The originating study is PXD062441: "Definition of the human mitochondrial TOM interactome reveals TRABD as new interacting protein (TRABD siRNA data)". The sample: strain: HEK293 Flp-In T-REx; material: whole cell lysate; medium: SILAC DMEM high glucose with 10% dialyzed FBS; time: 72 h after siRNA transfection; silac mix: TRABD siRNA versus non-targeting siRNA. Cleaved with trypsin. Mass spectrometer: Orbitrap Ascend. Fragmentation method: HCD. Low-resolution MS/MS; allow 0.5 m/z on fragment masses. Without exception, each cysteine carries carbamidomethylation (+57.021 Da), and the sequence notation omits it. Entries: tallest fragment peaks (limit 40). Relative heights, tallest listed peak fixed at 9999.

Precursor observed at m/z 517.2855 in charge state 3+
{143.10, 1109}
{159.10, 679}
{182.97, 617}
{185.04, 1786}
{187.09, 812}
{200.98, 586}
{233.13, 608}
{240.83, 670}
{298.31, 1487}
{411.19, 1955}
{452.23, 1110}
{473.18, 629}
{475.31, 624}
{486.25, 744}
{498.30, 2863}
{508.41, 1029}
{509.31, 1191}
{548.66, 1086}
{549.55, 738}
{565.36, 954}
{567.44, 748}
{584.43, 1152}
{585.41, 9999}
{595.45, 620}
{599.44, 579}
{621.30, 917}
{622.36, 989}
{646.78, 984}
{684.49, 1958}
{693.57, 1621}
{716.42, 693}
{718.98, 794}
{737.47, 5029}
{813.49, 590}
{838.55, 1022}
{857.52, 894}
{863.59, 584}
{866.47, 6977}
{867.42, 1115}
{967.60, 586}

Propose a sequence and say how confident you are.
NLR(+10)DIDEVSSLLR(+10) (prob. 99%)

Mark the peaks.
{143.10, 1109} ?
{159.10, 679} ?
{182.97, 617} ?
{185.04, 1786} y1
{187.09, 812} ?
{200.98, 586} ?
{233.13, 608} ?
{240.83, 670} ?
{298.31, 1487} y2
{411.19, 1955} y3
{452.23, 1110} ?
{473.18, 629} ?
{475.31, 624} ?
{486.25, 744} ?
{498.30, 2863} y4
{508.41, 1029} ?
{509.31, 1191} b4
{548.66, 1086} ?
{549.55, 738} ?
{565.36, 954} ?
{567.44, 748} y5-18
{584.43, 1152} ?
{585.41, 9999} y5
{595.45, 620} ?
{599.44, 579} ?
{621.30, 917} ?
{622.36, 989} b5
{646.78, 984} ?
{684.49, 1958} y6
{693.57, 1621} ?
{716.42, 693} ?
{718.98, 794} ?
{737.47, 5029} b6
{813.49, 590} y7
{838.55, 1022} ?
{857.52, 894} ?
{863.59, 584} ?
{866.47, 6977} b7
{867.42, 1115} b7 13C
{967.60, 586} ?